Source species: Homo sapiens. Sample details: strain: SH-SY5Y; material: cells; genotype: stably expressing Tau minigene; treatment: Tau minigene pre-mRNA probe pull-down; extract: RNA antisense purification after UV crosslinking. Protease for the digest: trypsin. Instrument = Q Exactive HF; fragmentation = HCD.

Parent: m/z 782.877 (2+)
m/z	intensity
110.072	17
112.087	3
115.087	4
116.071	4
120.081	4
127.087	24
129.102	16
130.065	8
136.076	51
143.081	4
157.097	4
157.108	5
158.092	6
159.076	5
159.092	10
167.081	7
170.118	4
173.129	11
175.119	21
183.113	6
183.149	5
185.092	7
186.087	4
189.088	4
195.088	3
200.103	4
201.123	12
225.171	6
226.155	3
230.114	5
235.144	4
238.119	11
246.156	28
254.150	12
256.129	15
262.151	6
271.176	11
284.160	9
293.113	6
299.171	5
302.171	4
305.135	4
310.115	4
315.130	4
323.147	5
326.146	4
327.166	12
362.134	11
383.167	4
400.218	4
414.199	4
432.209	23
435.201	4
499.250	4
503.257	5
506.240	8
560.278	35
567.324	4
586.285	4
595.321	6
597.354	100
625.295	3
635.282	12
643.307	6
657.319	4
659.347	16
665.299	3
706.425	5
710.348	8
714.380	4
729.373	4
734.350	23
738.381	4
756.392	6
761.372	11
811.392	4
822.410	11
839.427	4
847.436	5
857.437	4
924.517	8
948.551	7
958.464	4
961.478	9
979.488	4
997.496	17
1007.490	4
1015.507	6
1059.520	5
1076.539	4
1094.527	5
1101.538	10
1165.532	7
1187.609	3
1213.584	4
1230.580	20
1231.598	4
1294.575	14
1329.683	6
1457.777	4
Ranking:
1) (carb)-VKEGM(ox)NIVEAMER, possible
2) VK(carb)EGM(ox)NIVEAMER, unlikely
Fragment matches under the best match:
m/z 112.087: imm(R-17)
m/z 115.087: a1
m/z 143.081: b1
m/z 157.108: y1-18
m/z 158.092: y1-17
m/z 175.119: y1
m/z 254.150: b2-17
m/z 271.176: b2
m/z 400.218: b3
m/z 435.201: y3
m/z 506.240: y4
m/z 635.282: y5
m/z 734.350: y6
m/z 847.436: y7
m/z 961.478: y8
m/z 1059.520: b9
m/z 1101.538: y10-64
m/z 1165.532: y10
m/z 1230.580: y11-64
m/z 1294.575: y11